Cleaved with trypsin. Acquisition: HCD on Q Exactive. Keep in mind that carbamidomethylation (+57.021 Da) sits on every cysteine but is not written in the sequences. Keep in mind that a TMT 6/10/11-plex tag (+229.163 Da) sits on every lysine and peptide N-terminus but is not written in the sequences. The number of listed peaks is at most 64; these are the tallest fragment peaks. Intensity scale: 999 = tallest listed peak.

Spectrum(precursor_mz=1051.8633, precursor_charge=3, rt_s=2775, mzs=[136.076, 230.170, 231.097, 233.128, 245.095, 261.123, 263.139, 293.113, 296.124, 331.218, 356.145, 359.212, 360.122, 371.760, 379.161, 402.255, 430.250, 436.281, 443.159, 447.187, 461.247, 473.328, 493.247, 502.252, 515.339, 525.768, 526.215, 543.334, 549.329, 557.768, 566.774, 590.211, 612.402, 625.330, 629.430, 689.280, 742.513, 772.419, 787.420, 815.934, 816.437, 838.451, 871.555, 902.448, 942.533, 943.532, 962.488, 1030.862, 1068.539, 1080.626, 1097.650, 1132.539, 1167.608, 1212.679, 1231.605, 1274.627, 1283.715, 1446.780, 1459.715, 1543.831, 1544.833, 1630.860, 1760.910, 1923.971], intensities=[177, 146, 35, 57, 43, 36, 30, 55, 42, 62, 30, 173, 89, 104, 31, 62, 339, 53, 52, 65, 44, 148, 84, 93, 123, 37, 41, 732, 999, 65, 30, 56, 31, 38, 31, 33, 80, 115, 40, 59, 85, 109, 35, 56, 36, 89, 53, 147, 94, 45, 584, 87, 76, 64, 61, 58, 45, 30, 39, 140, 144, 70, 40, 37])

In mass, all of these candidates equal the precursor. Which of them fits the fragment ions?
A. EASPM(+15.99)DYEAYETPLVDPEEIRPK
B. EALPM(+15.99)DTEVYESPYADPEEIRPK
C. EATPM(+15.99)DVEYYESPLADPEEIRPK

B; EALPM(+15.99)DTEVYESPYADPEEIRPK.

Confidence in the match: confident
Matched peaks:
* 473.33 = y2
* 629.43 = y3
* 742.51 = y4
* 371.76 = y4++
* 871.56 = y5
* 436.28 = y5++
* 1097.65 = y7
* 549.33 = y7++
* 1212.68 = y8
* 1283.72 = y9
* 1446.78 = y10
* 1543.83 = y11
* 772.42 = y11++
* 1630.86 = y12
* 815.93 = y12++
* 359.21 = b1
* 430.25 = b2
* 543.33 = b3
* 787.42 = b5
* 902.45 = b6
* 1132.54 = b8
* 1231.61 = b9
* 612.40 = y3-NH3
* 1080.63 = y7-NH3
* 838.45 = b6-CH4SO
* 1068.54 = b8-CH4SO
* 1167.61 = b9-CH4SO
* 1459.72 = b11-CH4SO
* 331.22 = a1
* 402.26 = a2
* 515.34 = a3
* 231.10 = internal TE
* 233.13 = internal PY-CO
* 245.10 = internal PM(+15.99)
* 261.12 = internal PY
* 263.14 = internal VY
* 293.11 = internal YE
* 356.15 = internal PEE
* 360.12 = internal PM(+15.99)D
* 447.19 = internal PYAD
* 590.21 = internal PM(+15.99)DTE
* 625.33 = internal PEEIR
* 689.28 = internal PM(+15.99)DTEV
* 136.08 = Y immonium
* 230.17 = tag ion
* 816.44 = y12++ isotope
* 1544.83 = y11 isotope